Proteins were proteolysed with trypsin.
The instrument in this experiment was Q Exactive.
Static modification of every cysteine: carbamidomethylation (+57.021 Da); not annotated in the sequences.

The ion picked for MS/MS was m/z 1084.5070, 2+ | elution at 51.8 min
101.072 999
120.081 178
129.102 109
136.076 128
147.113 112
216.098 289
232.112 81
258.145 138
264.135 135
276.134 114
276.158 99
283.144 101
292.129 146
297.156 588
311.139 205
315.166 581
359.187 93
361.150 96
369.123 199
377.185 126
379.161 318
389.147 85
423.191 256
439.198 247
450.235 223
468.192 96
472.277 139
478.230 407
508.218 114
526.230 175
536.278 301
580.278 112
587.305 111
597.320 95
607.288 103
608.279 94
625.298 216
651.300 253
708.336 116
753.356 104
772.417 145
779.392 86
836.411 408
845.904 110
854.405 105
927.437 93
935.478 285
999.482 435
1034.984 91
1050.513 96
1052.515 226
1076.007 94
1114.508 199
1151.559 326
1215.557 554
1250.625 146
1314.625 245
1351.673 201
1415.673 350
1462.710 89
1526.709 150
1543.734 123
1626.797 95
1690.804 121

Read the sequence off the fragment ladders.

The neutral mass calculated from the precursor m/z 1084.5070 and charge 2+ is 2166.999 Da.

y series, read from the C-terminus, starting from water plus a proton (19.018):
y1 147.113: +128.095 = K
y2 276.158: +129.045 = E
y3 423.191: +147.033 = M(+15.99)
y4 536.278: +113.087 = L/I
y5 651.300: +115.022 = D
y6 779.392: +128.092 = K
y7 836.411: +57.019 = G
y8 999.482: +163.071 = Y
y9 1114.508: +115.026 = D
y10 1215.557: +101.049 = T
y11 1314.625: +99.068 = V
y12 1415.673: +101.048 = T
y13 1543.734: +128.061 = Q
y14 1690.804: +147.070 = F
Mass difference, last y ion to MH+: 477.20 = a gap (residues unknown)

Stepping through the b ions from the N-terminus, beginning from a proton (1.007):
b ion 315.166: +314.159 = maybe K + W; order not shown
b ion 478.230: +163.064 = Y
b ion 625.298: +147.068 = F
b ion 753.356: +128.058 = Q
b ion 854.405: +101.049 = T

What the steps support is [314.159 Da]YFQTVTDYGKDLM(ox)EK; they leave the rest open. L stands for leucine or isoleucine, which have the same mass.

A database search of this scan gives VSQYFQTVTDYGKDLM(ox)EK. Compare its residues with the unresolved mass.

The gap of 314.159 is VSQ, calculated 314.159.
Its calculated mass is 2167.014 Da, and the precursor gives 2166.999.

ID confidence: 90%
Peak annotations: 101.07 -> immonium Q | 297.16 -> b3-H2O | 315.17 -> b3 | 1215.56 -> y10 | 999.48 -> y8 | 836.41 -> y7 | 478.23 -> b4 | 1415.67 -> y12 | 1151.56 -> y10-CH4SO | 379.16 -> internal SQY | 536.28 -> y4 | 216.10 -> internal SQ | 935.48 -> y8-CH4SO | 423.19 -> y3 | 651.30 -> y5 | 439.20 -> internal QYF | 1314.63 -> y11 | 1052.52 -> prec-CH4SO^2 | 450.24 -> a4 | 625.30 -> b5 | 311.14 -> internal YF | 1351.67 -> y12-CH4SO | 1114.51 -> y9 | 120.08 -> immonium F | 526.23 -> internal SQYF | 1526.71 -> y13-NH3 | 292.13 -> internal QY | 1250.63 -> y11-CH4SO | 772.42 -> y7-CH4SO | 472.28 -> y4-CH4SO | 258.15 -> y2-H2O | 264.14 -> internal QY-CO | 136.08 -> immonium Y | 377.19 -> internal FQT | 1543.73 -> y13 | 1690.80 -> y14 | 708.34 -> y12^2 | 276.13 -> internal FQ | 147.11 -> y1 | 587.31 -> y5-CH4SO | 845.90 -> y14^2 | 129.10 -> y1-H2O | 854.41 -> b7 | 753.36 -> b6 | 607.29 -> b5-H2O | 283.14 -> internal YF-CO | 276.16 -> y2 | 1050.51 -> y9-CH4SO | 361.15 -> internal SQY-H2O | 1626.80 -> y14-CH4SO | 608.28 -> y10^2 | 1076.01 -> prec-NH3^2 | 927.44 -> y15^2 | 1034.98 -> y17^2 | 779.39 -> y6